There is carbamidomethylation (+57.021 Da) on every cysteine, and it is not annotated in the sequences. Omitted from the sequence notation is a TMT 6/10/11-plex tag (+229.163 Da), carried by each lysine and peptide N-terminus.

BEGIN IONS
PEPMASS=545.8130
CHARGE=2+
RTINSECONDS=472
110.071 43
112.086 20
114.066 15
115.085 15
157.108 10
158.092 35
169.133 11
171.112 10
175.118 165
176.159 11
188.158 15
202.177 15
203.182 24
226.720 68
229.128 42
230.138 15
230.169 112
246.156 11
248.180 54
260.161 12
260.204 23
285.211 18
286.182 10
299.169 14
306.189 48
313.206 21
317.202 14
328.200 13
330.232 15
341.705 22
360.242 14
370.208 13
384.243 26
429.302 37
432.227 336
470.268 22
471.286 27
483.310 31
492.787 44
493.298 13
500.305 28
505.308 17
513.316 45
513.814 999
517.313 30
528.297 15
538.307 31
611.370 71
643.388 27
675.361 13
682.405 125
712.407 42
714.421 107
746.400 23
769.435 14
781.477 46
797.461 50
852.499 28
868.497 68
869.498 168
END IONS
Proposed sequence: M[Oxidation]AVQAVAR [very likely]
Formula: C43[13C]4H84N13[15N]O13S
Calculated mass: 1089.6168 Da
Precursor error: -4.9 ppm
Bond coverage: 6 of 7
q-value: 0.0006
Neutral mass: 1089.611 Da
Residues the ladder does not order: V3-Q4
Assignments:
112.09: R-NH3 immonium
157.11: y1-H2O
158.09: y1-NH3
175.12: y1
229.13: y2-NH3
230.17: whole tag
246.16: y2
328.20: y3-NH3
384.24: b2-CH4SO
483.31: b3-CH4SO
513.81: p-CH4SO 2+
611.37: b4-CH4SO
643.39: y6
675.36: b4
682.41: b5-CH4SO
714.42: y7
746.40: b5
781.48: b6-CH4SO
852.50: b7-CH4SO

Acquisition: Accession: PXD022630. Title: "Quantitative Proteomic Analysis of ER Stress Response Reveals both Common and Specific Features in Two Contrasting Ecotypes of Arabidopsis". Sample: Arabidopsis thaliana. Sample details: material: whole seedlings. The protein sample was treated with trypsin for digestion. The instrument in this experiment was Q Exactive; ions were fragmented by HCD.